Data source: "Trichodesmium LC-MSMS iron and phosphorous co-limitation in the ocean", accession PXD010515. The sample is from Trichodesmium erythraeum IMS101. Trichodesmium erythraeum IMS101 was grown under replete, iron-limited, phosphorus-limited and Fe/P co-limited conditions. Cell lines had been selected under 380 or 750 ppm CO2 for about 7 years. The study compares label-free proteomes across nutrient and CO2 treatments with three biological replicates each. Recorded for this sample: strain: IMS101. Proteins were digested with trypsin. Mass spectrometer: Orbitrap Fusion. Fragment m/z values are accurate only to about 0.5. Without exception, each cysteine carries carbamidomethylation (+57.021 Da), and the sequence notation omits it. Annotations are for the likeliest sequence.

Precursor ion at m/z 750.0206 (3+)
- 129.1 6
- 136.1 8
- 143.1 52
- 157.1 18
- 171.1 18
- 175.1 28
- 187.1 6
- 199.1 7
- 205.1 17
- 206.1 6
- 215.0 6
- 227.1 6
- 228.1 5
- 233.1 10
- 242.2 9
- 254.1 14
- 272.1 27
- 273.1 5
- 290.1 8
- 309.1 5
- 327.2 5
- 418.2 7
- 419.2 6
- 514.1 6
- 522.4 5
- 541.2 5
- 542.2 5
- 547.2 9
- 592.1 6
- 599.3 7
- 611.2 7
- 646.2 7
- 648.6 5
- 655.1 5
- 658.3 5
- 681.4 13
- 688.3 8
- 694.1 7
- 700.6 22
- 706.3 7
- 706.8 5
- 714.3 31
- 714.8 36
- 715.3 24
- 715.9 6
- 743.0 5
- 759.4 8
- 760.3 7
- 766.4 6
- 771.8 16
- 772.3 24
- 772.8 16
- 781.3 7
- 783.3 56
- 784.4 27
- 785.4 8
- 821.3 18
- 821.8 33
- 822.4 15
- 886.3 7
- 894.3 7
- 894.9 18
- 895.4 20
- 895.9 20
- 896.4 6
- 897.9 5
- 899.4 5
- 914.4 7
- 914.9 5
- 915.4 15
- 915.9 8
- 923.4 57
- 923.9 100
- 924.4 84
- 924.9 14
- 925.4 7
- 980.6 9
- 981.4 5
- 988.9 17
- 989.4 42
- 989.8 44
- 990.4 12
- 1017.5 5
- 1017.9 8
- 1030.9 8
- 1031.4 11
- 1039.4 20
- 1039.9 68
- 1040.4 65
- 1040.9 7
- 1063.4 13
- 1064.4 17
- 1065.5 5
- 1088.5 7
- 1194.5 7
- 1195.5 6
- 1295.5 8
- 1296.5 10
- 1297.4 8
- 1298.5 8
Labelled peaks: 175.1 y1 +R; 290.1 y2 +D; 418.2 y3 +Q; 547.2 y4 +E; 646.2 y5 +V; 783.3 y6 +H; 592.1 y9^2 +RED; 714.8 y11^2 +LM; 772.3 y12^2 +D; 821.8 y13^2 +V; 895.4 y14^2 +F; 923.9 y15^2 +G; 989.4 y16^2 +M; 1039.9 y17^2 +T; 171.1 b2 +GI; 272.1 b3 +T; 706.3 b7; 915.9 b16^2; 157.1 y1-H2O; 1296.5 y10-H2O; 254.1 b3-H2O; 688.3 b7-H2O; 143.1 a2; 784.4 y6 iso1; 1297.4 y10-H2O iso1
Interpretation: GITMGFVDLMREDHVEQDR
Estimated confidence: confident, 99%
Chemical formula: C94H150N28O32S2; Calculated monoisotopic mass: 2247.0412 Da; Mass error: -0.6 ppm; Share of listed intensity explained: 41%; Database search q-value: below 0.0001; Stretches of unproven order: G1-I2, L9-M10, R11-D13